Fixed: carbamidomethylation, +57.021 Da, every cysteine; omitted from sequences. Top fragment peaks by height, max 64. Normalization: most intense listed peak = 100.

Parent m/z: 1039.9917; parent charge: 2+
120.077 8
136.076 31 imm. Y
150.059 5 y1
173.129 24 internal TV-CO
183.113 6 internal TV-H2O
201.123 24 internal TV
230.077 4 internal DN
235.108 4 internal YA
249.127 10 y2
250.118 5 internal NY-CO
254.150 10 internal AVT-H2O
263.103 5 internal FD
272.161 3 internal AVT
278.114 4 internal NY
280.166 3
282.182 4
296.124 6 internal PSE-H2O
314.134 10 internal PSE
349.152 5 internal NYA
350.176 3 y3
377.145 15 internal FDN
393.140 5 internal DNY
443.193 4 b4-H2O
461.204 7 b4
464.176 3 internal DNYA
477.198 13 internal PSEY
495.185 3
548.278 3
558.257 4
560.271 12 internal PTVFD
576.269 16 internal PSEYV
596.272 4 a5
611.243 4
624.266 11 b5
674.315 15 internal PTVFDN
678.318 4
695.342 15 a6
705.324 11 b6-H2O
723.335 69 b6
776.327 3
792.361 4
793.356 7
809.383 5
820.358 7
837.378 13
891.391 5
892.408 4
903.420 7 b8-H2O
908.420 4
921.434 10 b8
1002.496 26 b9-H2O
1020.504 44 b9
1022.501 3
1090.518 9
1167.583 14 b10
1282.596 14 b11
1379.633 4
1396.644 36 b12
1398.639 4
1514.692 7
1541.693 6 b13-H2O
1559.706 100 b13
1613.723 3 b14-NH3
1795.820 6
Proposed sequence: FPSEYVPTVFDNYAVTVM (prob. 95%)
Mods: none
Calculated mass: 2077.9707 Da
Mass error: -0.9 ppm
Share of listed intensity explained: 84%
Bond coverage: 12 of 17
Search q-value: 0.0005
From protein: Cell division control protein 42 homolog (CDC42, P60953)
Protein positions: 28-45
Species: Homo sapiens
Precursor neutral mass: 2077.969 Da
Termini: one end was not made by the enzyme
Order not shown by the fragments: F1-E4, P7-T8, A14-V15

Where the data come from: Species listed for the study: Homo sapiens and Mus musculus. Digestion enzyme: trypsin. The peptides were measured on Q Exactive.